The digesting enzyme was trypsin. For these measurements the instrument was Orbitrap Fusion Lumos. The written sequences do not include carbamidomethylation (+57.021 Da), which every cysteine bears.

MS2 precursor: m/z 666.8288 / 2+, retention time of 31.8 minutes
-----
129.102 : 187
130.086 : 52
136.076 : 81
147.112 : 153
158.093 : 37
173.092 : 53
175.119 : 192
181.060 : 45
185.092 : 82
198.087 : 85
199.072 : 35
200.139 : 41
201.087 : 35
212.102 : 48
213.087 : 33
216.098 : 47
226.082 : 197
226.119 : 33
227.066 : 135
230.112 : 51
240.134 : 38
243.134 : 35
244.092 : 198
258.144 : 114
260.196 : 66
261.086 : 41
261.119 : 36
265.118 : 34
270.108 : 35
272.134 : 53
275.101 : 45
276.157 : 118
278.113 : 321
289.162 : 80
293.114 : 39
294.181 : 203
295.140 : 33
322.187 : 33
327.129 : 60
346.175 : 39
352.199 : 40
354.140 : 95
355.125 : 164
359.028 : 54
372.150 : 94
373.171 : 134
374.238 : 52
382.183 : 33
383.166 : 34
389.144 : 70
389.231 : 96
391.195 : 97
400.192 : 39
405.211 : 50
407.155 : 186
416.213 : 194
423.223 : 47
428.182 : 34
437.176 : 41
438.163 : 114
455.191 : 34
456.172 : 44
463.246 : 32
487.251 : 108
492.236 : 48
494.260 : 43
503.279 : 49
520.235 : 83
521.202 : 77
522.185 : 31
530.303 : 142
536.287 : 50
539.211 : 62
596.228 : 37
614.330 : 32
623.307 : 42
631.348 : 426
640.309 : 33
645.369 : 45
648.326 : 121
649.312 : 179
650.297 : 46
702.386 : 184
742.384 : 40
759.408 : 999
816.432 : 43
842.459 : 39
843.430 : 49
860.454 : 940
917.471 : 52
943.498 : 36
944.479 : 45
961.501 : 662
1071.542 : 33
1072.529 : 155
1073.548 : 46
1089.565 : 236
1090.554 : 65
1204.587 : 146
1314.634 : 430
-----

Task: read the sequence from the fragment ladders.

Precursor (2+) at m/z 666.8288: neutral mass 1331.643 Da.

The y-ion series, read from the C-terminus, with a start of 19.018 (water plus a proton):
y1 175.119: +156.101 = R
y2 289.162: +114.043 = N
y4 530.303: +241.141 = a gap, perhaps L/I + Q
y5 631.348: +101.045 = T
y6 702.386: +71.038 = A
y7 759.408: +57.022 = G
y8 860.454: +101.046 = T
y9 961.501: +101.047 = T
y10 1089.565: +128.064 = Q
y11 1204.587: +115.022 = D
How far from the last y ion to MH+? 128.06 = Q

Beginning at a proton (1.007), read the b ions from the N-terminus:
b2 244.092: +243.085 = a gap, perhaps D + Q, or E + N, or G + W
b3 372.150: +128.058 = Q

Combined: QDQTTGAT(241.141 Da)NR. These steps give only the mass of each gap.

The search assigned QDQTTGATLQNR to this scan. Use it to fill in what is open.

LQ accounts for the 241.141 gap (calc. 241.143).
Total: 1331.643 Da calculated, 1331.643 Da from the precursor.

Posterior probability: 0.99
What each peak is:
y1: 175.119
y2: 289.162
y4: 530.303
y5: 631.348
y6: 702.386
y7: 759.408
y8: 860.454
y9: 961.501
y10: 1089.565
y11: 1204.587
b2: 244.092
b3: 372.150
y1-NH3: 158.093
y2-NH3: 272.134
y3-NH3: 400.192
y5-NH3: 614.330
y7-NH3: 742.384
y8-NH3: 843.430
y9-H2O: 943.498
y9-NH3: 944.479
y10-H2O: 1071.542
y10-NH3: 1072.529
b2-H2O: 226.082
b2-NH3: 227.066
b3-H2O: 354.140
b3-NH3: 355.125
b4-H2O: 455.191
b4-NH3: 456.172
a2: 216.098
int AT: 173.092
int QT-H2O: 212.102
int QT: 230.112